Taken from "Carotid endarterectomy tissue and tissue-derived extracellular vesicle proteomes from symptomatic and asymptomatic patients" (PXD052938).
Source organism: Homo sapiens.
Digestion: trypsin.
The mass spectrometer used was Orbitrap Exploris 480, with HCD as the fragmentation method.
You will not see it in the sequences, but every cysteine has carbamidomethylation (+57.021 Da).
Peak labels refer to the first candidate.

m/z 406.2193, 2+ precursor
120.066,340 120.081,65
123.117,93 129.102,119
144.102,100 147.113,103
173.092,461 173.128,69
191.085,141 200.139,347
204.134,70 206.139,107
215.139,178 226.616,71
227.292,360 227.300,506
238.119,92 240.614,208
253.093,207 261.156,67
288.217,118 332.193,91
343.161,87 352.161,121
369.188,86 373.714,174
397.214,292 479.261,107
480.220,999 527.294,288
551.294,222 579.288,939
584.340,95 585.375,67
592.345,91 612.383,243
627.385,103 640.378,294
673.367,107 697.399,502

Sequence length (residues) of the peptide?
7 residues in total.

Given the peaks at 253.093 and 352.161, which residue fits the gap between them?
The difference is 99.068, which corresponds to valine (V), residue mass 99.068.

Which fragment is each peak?
y1 +T 120.066, b2 +HD 253.093, b3 +V 352.161, b4 +Q 480.220, b4^2 240.614, b5 +V 579.288, y2-18 215.139, a5 551.294, precursor-18^2 397.214, int(DVQ) 343.161

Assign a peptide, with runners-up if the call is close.
1. HDVQVLT: probable, 95%

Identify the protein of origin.
Chondroitin sulfate proteoglycan 4 (CSPG4, Q6UVK1), residues 2255 to 2261.